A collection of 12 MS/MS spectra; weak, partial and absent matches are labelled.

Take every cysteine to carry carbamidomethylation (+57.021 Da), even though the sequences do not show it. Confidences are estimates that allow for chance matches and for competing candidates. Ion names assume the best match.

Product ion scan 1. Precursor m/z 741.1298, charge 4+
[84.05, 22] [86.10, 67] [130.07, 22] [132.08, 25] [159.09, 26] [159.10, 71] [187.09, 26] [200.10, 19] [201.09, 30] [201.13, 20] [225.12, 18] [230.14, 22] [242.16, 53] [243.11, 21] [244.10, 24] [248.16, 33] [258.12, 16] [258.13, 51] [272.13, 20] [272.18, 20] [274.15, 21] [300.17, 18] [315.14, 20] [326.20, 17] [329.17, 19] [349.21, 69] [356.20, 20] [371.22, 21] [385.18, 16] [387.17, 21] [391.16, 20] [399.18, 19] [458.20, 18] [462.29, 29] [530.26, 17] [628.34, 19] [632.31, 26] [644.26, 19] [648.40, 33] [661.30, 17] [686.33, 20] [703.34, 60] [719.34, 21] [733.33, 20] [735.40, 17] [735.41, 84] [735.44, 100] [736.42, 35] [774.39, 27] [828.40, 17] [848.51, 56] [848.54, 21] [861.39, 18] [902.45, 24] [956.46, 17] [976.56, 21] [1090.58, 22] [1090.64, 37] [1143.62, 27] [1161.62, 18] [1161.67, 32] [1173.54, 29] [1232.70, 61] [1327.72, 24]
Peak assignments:
248.16  y2
349.21  y3
462.29  y4
648.40  y6
735.44  y7
848.51  y8
976.56  y9
1161.67  y11
1232.70  y12
632.31  b6
703.34  b7
774.39  b8
902.45  b9
1173.54  b12
272.18  y5-H2O^2
1143.62  y11-H2O
225.12  b2-NH3
686.33  b7-NH3
956.46  b10-NH3
244.10  internal-GGE
329.17  internal-AWA
385.18  internal-AANQ
387.17  internal-EAW
458.20  internal-AEAW
86.10  immonium L/I
Best match: LQFGGEAAQAEAWAWLAANQLSSVITTK (prob. 0.90)
Monoisotopic mass: 2960.5032 Da | Precursor error: -4.4 ppm | Neutral mass: 2960.490 Da

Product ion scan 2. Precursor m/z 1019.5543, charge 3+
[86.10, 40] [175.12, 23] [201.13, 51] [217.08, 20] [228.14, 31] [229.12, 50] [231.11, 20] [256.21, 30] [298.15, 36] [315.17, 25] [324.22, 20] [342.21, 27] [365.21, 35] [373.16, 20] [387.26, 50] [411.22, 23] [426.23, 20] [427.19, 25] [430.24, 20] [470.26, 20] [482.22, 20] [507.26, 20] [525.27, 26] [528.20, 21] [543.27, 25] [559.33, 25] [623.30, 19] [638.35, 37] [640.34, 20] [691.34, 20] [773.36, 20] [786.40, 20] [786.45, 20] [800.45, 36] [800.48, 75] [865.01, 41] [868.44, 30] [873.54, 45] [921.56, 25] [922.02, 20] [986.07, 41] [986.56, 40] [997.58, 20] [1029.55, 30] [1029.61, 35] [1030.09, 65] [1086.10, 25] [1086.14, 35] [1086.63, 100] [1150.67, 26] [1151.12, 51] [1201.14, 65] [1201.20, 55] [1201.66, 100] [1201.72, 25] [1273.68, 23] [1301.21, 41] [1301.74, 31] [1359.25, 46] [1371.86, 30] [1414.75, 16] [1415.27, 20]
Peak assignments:
175.12  y1
387.26  y3
873.54  y7
1029.61  y8
800.48  y13^2
865.01  y14^2
986.07  y16^2
1086.10  y18^2
1201.14  y20^2
1301.21  y22^2
229.12  b2
525.27  b5-H2O
638.35  b6-H2O
868.44  b8-H2O
201.13  a2
315.17  internal-LNS
Best match: EVLNSITELSEIEPNVFLRPFLEVIR (prob. 0.90)
Monoisotopic mass: 3055.6594 Da | Precursor error: -6.0 ppm | Neutral mass: 3055.641 Da

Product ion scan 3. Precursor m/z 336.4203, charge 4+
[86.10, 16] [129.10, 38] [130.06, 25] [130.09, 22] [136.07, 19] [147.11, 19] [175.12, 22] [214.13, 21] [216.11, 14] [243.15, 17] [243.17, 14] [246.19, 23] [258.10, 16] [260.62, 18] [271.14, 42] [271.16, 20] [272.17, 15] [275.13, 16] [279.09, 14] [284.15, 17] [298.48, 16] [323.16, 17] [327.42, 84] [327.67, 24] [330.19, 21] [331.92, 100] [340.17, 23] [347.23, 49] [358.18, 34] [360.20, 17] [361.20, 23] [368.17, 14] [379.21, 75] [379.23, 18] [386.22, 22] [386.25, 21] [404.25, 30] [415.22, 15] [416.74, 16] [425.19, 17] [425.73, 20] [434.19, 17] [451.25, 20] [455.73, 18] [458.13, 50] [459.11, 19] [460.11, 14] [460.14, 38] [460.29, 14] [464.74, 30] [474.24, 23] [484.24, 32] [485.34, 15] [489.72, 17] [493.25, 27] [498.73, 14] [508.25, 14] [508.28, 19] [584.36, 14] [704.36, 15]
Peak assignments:
246.19  y2
347.23  y3
404.25  y4
704.36  y6
464.74  y8^2
493.25  y9^2
214.13  b2
358.18  b4
498.73  b10^2
129.10  y1-H2O
455.73  y8-H2O^2
484.24  y9-H2O^2
340.17  b4-H2O
368.17  b8-H2O^2
489.72  b10-H2O^2
243.15  a3
330.19  a4
331.92  p-H2O^4
Best match: RGGSGSHNWGTVK (prob. 0.99)
Monoisotopic mass: 1341.6538 Da | Precursor error: -1.3 ppm | Neutral mass: 1341.652 Da

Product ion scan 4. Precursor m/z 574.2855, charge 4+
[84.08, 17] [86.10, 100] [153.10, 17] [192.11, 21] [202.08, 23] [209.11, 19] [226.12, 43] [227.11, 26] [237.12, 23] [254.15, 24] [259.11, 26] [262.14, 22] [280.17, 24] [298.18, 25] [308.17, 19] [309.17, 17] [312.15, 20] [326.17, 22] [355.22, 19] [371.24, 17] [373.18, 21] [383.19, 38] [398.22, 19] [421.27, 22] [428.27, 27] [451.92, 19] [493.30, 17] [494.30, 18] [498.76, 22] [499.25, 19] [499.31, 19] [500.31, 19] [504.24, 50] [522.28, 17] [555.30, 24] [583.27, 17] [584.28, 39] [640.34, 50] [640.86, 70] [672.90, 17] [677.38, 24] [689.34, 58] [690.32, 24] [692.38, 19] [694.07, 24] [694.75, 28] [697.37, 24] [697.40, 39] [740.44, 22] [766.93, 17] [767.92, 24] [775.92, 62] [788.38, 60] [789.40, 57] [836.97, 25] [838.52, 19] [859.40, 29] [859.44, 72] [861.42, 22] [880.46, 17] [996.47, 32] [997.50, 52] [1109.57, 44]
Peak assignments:
262.14  y2
504.24  y4
788.38  y7
498.76  y9^2
1109.57  y10
640.34  y12^2
775.92  y15^2
326.17  b3
383.19  b4
584.28  b6
308.17  internal-HAV
84.08  immonium K-NH3
86.10  immonium L/I
Best match: [Gln->pyro-Glu]-QTIGNSCGTIGLIHAVANNQDK (prob. 0.90)
Monoisotopic mass: 2293.1121 Da | Precursor error: +0.3 ppm | Neutral mass: 2293.113 Da

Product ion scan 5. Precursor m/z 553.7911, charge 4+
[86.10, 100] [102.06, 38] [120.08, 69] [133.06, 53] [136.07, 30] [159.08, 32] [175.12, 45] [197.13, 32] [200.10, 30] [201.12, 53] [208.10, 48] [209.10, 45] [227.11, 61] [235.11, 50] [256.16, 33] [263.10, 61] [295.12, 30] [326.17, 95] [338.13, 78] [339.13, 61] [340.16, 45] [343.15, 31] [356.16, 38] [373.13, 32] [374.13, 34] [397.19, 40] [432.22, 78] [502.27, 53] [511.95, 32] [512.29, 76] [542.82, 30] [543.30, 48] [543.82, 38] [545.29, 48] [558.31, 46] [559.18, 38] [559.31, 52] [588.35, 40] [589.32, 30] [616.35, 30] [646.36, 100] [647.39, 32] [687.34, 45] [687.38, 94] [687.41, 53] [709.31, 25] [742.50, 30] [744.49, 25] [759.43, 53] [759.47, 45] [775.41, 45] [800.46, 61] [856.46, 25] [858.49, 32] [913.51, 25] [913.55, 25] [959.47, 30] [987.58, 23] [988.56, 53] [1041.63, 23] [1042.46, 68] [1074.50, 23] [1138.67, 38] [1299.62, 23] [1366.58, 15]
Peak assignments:
175.12  y1
432.22  y3
616.35  y5
687.38  y6
800.46  y7
913.55  y8
1041.63  y9
1138.67  y10
1074.50  b9
1299.62  b11
208.10  y3-NH3^2
326.17  b3-NH3
256.16  internal-LAA
340.16  internal-QNP
86.10  immonium L/I
Best match: QLTVQMMQNPQILAALQER (prob. 0.90)
Monoisotopic mass: 2211.1504 Da | Precursor error: -6.8 ppm | Neutral mass: 2211.135 Da

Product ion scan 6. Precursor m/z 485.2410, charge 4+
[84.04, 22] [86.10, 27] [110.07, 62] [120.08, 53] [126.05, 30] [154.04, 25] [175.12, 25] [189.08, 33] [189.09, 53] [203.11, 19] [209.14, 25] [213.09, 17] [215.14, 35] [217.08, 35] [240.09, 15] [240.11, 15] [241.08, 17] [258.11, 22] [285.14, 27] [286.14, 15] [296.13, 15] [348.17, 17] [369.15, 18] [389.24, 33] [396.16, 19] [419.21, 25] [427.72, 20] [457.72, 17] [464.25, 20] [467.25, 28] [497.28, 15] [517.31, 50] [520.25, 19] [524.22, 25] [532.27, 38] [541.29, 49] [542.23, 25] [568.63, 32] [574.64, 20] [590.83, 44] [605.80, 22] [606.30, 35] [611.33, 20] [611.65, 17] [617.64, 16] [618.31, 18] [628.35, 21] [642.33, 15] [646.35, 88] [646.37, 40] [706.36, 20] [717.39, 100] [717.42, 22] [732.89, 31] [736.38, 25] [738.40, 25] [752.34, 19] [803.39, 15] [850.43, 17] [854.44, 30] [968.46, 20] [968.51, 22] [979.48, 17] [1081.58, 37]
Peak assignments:
175.12  y1
389.24  y3
517.31  y4
646.35  y5
717.39  y6
854.44  y7
427.72  y7^2
968.51  y8
1081.58  y9
541.29  y9^2
590.83  y10^2
732.89  y12^2
574.64  y14^3
617.64  y15^3
217.08  b2
628.35  y5-H2O
419.21  y7-NH3^2
189.09  a2
215.14  internal-TL
258.11  internal-EQ
285.14  internal-FH
497.28  internal-FHVI
542.23  internal-EQFH
86.10  immonium L/I
110.07  immonium H
120.08  immonium F
Best match: SEEQFHVINHAEQTLR (prob. 0.99)
Monoisotopic mass: 1936.9391 Da | Precursor error: -2.2 ppm | Neutral mass: 1936.935 Da

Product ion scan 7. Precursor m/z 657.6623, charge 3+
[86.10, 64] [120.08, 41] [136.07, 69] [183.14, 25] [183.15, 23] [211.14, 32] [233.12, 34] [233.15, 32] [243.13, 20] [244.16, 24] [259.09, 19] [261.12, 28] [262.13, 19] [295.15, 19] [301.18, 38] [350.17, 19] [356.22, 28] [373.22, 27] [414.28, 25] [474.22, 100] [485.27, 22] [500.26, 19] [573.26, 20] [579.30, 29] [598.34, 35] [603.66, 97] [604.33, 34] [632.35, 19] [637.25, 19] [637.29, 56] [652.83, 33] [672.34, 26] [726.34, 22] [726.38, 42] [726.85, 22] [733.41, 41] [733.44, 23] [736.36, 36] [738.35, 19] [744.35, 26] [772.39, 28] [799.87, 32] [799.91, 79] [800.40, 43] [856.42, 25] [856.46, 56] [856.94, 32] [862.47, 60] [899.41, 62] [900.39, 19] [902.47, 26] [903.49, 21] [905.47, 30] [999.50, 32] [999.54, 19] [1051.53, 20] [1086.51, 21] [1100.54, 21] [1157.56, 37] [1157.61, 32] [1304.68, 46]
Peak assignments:
474.22  y4
637.29  y5
736.36  y6
899.41  y7
726.38  y13^2
799.91  y14^2
856.46  y15^2
259.09  b2
772.39  b7
86.10  immonium L/I
120.08  immonium F
Best match: EEIFGPVLSVYVYPDDK picked at isotope +1 (prob. 0.90)
Monoisotopic mass: 1968.9721 Da | Neutral mass: 1969.965 Da (M+1 peak)

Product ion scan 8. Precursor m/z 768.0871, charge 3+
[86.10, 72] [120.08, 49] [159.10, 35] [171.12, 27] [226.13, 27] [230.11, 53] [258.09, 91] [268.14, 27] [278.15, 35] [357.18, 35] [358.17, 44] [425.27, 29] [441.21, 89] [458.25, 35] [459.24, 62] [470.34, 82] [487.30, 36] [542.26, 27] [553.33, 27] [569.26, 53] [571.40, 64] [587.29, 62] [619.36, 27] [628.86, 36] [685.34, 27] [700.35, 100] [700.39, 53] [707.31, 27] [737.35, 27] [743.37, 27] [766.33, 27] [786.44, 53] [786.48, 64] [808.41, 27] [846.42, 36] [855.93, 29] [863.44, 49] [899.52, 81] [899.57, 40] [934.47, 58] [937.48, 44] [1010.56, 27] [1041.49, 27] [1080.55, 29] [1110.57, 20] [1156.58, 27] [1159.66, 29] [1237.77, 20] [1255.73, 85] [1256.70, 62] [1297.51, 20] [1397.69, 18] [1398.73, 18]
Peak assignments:
470.34  y4
786.48  y7
899.57  y8
1255.73  y11
587.29  b5
863.44  b7
934.47  b8
619.36  y11-H2O^2
441.21  b4-H2O
846.42  b7-NH3
685.34  internal-PCVLSQ
120.08  immonium F
Best match: [Gln->pyro-Glu]-QFVTQLYALPCVLSQTPLLK (prob. 0.90)
Monoisotopic mass: 2301.2443 Da | Precursor error: -2.1 ppm | Neutral mass: 2301.239 Da

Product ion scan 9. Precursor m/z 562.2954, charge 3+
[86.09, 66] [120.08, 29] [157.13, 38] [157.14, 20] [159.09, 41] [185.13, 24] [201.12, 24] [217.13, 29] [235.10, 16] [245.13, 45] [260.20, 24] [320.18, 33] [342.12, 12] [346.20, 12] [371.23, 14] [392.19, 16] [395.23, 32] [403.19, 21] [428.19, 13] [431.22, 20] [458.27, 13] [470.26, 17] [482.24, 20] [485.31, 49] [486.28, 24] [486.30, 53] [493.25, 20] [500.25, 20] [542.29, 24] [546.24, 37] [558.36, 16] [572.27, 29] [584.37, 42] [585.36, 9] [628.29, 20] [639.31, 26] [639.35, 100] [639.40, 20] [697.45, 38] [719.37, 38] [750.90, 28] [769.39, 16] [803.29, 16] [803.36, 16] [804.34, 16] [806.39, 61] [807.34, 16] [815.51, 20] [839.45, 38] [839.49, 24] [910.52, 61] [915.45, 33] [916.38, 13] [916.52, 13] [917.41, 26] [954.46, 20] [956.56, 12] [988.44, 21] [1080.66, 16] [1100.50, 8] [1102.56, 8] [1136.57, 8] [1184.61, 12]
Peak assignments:
395.23  y3
542.29  y4
639.35  y5
320.18  y5^2
910.52  y8
201.12  b2
431.22  b4
86.09  immonium L/I
120.08  immonium F
Best match: VTTEASWASLPFFTK (prob. 0.90)
Monoisotopic mass: 1683.8508 Da | Precursor error: +8.0 ppm | Neutral mass: 1683.864 Da

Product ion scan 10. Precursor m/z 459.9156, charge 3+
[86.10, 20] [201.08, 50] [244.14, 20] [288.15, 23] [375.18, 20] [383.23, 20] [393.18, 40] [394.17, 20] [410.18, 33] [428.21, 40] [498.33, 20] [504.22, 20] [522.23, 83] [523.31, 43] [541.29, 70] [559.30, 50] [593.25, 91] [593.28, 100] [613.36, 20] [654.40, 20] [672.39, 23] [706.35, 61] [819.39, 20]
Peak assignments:
393.18  y3
522.23  y4
706.35  y6
559.30  b6
672.39  b7
504.22  y4-H2O
383.23  b4-H2O
541.29  b6-H2O
86.10  immonium L/I
Best match: SSLLSALLAEMDK (prob. 0.90)
Monoisotopic mass: 1376.7221 Da | Precursor error: +2.1 ppm | Neutral mass: 1376.725 Da

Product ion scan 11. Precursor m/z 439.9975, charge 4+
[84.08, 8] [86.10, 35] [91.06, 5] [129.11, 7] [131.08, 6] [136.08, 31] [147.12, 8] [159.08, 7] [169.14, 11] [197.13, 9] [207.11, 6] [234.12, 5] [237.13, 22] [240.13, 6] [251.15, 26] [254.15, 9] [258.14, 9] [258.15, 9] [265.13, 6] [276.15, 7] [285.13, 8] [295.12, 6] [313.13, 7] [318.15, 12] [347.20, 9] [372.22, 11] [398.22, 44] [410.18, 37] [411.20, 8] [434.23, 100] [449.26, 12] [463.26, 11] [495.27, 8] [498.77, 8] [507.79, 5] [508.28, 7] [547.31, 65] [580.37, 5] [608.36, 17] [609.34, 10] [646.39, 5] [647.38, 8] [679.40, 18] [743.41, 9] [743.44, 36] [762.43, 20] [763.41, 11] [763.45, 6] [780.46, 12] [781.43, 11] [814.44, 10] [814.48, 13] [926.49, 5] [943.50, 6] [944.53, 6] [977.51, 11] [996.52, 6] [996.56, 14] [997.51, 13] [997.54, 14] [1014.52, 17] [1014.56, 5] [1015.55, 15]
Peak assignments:
147.12  y1
276.15  y2
347.20  y3
434.23  y4
547.31  y5
646.39  y6
743.44  y7
372.22  y7^2
814.48  y8
977.51  y9
251.15  b2
398.22  b3
495.27  b4
608.36  b5
679.40  b6
780.46  b7
943.50  b8
1014.56  b9
258.14  y2-H2O
762.43  b7-H2O
463.26  b8-H2O^2
996.52  b9-H2O
498.77  b9-H2O^2
131.08  internal-SA-CO
159.08  internal-SA
285.13  internal-HF
84.08  immonium K-NH3
86.10  immonium L/I
136.08  immonium Y
Best match: IHFPLATYAPVISAEK (prob. 0.99)
Monoisotopic mass: 1755.9560 Da | Precursor error: +2.8 ppm | Neutral mass: 1755.961 Da

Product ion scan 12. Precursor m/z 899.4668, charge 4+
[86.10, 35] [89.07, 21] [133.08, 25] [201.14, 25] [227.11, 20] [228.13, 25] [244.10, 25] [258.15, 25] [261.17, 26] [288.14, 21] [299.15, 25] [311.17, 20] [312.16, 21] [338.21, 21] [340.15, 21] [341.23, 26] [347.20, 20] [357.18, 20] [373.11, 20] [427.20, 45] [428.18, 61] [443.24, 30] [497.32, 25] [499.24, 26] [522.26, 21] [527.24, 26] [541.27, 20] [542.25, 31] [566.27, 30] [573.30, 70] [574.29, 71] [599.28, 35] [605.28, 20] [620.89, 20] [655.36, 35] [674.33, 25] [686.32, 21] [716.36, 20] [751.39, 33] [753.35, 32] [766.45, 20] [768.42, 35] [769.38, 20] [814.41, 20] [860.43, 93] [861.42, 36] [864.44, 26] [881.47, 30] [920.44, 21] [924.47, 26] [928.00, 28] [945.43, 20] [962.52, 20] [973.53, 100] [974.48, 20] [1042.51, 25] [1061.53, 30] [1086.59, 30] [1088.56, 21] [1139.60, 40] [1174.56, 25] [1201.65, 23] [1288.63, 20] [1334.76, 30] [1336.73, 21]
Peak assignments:
347.20  y3
573.30  y5
860.43  y8
973.53  y9
1086.59  y10
228.13  b2
258.15  y2-H2O
769.38  b7-NH3
Best match: INNTLTECLNLIEGGVPSNEILNILSSIPEAEK (prob. 0.60)
Neutral mass: 3593.838 Da

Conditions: Organism(s): Homo sapiens. Shotgun proteome profiling of a human induced pluripotent stem cell line using a long monolithic silica C18 column without prefractionation. Replicate injections were measured to build a protein database; no experimental comparison is designed. Tryptic peptides from 4 µg cell lysate, injected onto 2 m monolithic silica C18 capillary column (100 µm i.d.), 8 h gradient at 500 nL/min, TripleTOF 5600. Digest: trypsin. Measured on TripleTOF 5600.